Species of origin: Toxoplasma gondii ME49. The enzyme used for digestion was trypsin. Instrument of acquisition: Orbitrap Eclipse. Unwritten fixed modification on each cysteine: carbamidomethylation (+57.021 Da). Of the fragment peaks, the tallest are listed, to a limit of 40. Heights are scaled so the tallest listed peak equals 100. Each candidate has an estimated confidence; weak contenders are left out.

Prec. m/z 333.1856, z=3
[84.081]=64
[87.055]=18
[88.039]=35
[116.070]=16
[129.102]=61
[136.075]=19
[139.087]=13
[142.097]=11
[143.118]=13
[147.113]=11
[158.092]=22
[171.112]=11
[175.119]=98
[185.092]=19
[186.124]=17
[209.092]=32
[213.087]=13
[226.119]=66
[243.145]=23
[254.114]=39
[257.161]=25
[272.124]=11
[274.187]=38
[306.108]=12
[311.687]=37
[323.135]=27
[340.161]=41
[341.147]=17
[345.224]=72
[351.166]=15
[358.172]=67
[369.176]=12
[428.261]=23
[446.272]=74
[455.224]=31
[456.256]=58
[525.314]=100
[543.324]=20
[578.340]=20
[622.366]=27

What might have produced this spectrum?
* NKDPPTAVR (98%)

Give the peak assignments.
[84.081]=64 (imm. K-NH3)
[87.055]=18 (a1)
[88.039]=35 (imm. D)
[116.070]=16 (?)
[129.102]=61 (?)
[136.075]=19 (?)
[139.087]=13 (?)
[142.097]=11 (?)
[143.118]=13 (AV-CO internal)
[147.113]=11 (?)
[158.092]=22 (y1-NH3)
[171.112]=11 (AV internal)
[175.119]=98 (y1)
[185.092]=19 (DP-CO internal)
[186.124]=17 (?)
[209.092]=32 (?)
[213.087]=13 (DP internal)
[226.119]=66 (b2-NH3)
[243.145]=23 (b2)
[254.114]=39 (?)
[257.161]=25 (y2-NH3)
[272.124]=11 (?)
[274.187]=38 (y2)
[306.108]=12 (?)
[311.687]=37 (y6-H2O²⁺)
[323.135]=27 (?)
[340.161]=41 (b3-H2O)
[341.147]=17 (b3-NH3)
[345.224]=72 (y3)
[351.166]=15 (?)
[358.172]=67 (b3)
[369.176]=12 (?)
[428.261]=23 (y4-H2O)
[446.272]=74 (y4)
[455.224]=31 (b4)
[456.256]=58 (?)
[525.314]=100 (y5-H2O)
[543.324]=20 (y5)
[578.340]=20 (?)
[622.366]=27 (y6-H2O)

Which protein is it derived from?
Rhoptry protein, putative (TGME49_315210, S8G2G8), residues 730 to 738.

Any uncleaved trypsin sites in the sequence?
1 missed: after K2.

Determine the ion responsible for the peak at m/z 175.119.
What appears at m/z 175.119 is y1, namely the last residue (R), charge 1+.